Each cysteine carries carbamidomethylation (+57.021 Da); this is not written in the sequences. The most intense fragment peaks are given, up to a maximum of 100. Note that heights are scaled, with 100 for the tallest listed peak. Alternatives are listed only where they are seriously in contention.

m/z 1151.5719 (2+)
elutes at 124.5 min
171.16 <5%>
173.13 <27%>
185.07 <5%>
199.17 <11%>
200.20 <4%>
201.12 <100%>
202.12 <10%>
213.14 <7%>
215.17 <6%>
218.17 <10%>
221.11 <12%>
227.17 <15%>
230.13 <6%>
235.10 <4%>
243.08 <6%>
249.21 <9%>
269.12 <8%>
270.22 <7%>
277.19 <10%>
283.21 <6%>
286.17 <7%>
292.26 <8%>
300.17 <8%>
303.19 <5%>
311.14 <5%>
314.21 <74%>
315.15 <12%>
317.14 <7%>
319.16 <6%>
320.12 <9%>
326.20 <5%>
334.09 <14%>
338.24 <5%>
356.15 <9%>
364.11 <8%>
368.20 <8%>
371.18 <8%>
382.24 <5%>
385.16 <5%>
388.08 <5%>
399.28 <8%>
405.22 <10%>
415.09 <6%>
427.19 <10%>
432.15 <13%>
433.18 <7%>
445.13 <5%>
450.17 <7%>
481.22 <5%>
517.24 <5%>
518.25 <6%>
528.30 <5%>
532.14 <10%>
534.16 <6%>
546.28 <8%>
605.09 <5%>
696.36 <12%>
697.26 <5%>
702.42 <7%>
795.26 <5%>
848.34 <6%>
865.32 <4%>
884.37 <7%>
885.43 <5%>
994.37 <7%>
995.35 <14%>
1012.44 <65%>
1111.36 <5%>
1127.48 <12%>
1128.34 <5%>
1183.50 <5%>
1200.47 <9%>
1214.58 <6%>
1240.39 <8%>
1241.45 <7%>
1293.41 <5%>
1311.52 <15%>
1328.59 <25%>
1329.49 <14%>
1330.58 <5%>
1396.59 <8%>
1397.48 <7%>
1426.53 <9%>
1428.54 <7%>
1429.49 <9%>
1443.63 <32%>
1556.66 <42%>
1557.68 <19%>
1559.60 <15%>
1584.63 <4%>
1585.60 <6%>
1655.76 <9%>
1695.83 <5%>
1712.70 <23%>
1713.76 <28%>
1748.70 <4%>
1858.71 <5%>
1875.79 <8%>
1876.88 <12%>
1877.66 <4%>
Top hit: AELLYGVIDNSDFYRNDVAK, probability 0.99
Modified residues: none
Explained intensity: 58%
Backbone bonds with an ion: 17 of 19
Protein: Phosphoserine aminotransferase (serC, Q8XEA7)
Measured neutral mass: 2301.129 Da
Peaks accounted for: 201.12 b2, 314.21 b3, 1012.44 y8, 1556.66 y13, 1443.63 y12, 1713.76 y15+i, 173.13 a2, 1328.59 y11, 1712.70 y15, 1557.68 y13+i, 1311.52 y11-NH3, 1329.49 y11+i, 995.35 y8-NH3 or y17²⁺, 432.15 y4, 1127.48 y9, 427.19 b4, 218.17 y2, 1426.53 y12-NH3, 1655.76 y14, 399.28 a4, 546.28 y5, 1875.79 y16, 300.17 y3-NH3, 317.14 y3, 702.42 y6, 286.17 a3, 994.37 y8-H2O, 415.09 y4-NH3, 1214.58 y10, 848.34 y7-NH3, 1858.71 y16-NH3, 1128.34 y9+i, 1695.83 y15-NH3, 528.30 y5-H2O, 865.32 y7

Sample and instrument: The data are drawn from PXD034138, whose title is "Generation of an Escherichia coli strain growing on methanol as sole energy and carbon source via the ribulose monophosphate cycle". Sample organism: Escherichia coli. The sample: material: cells. The proteins had been digested by trypsin. MS used: Orbitrap Fusion Lumos. The fragment scans are low resolution (about ±0.5 m/z).